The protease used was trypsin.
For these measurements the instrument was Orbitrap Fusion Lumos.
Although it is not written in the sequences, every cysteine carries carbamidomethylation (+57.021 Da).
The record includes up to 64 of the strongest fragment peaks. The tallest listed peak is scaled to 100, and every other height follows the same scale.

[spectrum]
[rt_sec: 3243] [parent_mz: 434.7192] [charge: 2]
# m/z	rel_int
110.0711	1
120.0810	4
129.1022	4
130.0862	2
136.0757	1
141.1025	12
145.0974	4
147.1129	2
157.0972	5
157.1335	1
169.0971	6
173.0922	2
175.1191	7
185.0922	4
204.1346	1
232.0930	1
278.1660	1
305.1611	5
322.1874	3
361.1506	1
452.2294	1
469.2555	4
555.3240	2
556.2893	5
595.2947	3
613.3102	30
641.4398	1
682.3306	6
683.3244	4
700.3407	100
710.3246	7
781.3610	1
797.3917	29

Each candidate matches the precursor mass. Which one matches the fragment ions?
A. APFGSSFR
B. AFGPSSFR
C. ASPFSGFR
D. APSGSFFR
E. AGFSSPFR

Option D, APSGSFFR.

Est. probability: 0.99
Assigned peaks: 175.1191 [y1] | 322.1874 [y2] | 469.2555 [y3] | 556.2893 [y4] | 613.3102 [y5] | 700.3407 [y6] | 797.3917 [y7] | 169.0971 [b2] | 305.1611 [y2-NH3] | 452.2294 [y3-NH3] | 595.2947 [y5-H2O] | 682.3306 [y6-H2O] | 141.1025 [a2] | 157.0972 [internal PS-CO] | 185.0922 [internal PS] | 232.0930 [internal SGS] | 120.0810 [Imm-F]